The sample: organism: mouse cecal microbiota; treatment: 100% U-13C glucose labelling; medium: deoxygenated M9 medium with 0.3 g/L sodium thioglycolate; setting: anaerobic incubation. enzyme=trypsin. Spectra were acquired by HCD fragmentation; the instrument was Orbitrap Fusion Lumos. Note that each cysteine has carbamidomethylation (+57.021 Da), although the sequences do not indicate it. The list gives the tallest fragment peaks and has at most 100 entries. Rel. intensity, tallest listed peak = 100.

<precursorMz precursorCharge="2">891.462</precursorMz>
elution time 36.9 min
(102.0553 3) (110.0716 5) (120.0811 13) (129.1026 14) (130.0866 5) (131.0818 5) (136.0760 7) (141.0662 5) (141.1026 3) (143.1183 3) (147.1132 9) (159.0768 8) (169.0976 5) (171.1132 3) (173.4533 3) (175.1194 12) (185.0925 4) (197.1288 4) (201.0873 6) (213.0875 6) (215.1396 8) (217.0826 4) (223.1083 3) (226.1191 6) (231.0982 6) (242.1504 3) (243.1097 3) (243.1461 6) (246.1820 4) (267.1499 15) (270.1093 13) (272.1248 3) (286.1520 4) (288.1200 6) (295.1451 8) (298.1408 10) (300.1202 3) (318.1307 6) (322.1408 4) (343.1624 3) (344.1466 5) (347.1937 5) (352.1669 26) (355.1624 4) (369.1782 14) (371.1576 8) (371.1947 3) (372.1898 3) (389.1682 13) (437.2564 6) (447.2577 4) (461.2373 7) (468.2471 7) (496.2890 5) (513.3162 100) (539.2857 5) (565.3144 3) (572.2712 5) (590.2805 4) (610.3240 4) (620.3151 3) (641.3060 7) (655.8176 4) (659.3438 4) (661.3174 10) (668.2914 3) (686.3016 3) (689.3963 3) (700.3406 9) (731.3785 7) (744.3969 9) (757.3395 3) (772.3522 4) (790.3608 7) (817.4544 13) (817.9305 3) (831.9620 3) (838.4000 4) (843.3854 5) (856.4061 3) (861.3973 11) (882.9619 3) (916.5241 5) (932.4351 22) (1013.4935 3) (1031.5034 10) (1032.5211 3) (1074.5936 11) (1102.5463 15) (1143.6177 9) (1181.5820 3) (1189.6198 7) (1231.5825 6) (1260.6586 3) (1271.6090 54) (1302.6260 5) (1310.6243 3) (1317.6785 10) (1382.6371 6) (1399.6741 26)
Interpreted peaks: 147.11: y(1), 246.18: y(2), 447.26: y(4), 689.40: y(6), 817.45: y(8), 916.52: y(9), 1074.59: y(11), 1189.62: y(12), 1260.66: y(13), 1317.68: y(14), 659.34: y(14)²⁺, 744.40: y(16)²⁺, 817.93: y(17)²⁺, 295.15: b(2), 352.17: b(3), 129.10: y(1)-H2O, 130.09: y(1)-NH3, 267.15: a(2), 120.08: immonium F
Peptide: FFGLGADGTVGANKNSVK (prob. 99%)
Chemical formula: C79H124N22O25; Intensity explained: 21%; Bonds covered: 13 of 17; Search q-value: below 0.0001; Residues whose order the peaks leave open: G8-T9, G11-A12, N13-K14, N15-S16